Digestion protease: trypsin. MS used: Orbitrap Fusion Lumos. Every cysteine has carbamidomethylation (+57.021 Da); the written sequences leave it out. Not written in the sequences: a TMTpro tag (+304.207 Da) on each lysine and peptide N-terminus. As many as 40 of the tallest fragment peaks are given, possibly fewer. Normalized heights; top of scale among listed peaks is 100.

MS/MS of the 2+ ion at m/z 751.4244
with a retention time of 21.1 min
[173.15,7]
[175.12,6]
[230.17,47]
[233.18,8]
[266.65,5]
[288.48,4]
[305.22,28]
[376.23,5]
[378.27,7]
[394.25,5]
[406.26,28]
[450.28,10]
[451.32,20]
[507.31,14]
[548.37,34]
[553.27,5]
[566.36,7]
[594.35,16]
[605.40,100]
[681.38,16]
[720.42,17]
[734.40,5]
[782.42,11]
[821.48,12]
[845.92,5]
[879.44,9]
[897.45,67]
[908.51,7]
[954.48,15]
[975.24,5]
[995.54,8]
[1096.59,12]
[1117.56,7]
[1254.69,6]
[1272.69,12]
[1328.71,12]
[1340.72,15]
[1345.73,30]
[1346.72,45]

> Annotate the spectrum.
{"y1": 451.32, "y2": 548.37, "y3": 605.40, "y4": 720.42, "y5": 821.48, "y6": 908.51, "y7": 995.54, "y8": 1096.59, "b1": 406.26, "b2": 507.31, "b3": 594.35, "b4": 681.38, "b5": 782.42, "b6": 897.45, "b7": 954.48, "b6-H2O": 879.44, "a1": 378.27, "cleaved tag": 305.22}

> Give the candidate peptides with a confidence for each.
TTSSTDGPK (confidence 0.99)

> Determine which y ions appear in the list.
y1, y2, y3, y4, y5, y6, y7 and y8.

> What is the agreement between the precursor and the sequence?
The theoretical value, m/z 751.4213, yields a relative error of +4.1 ppm.

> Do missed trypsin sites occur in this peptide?
No missed cleavages.

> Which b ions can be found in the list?
b1, b2, b3, b4, b5, b6 and b7.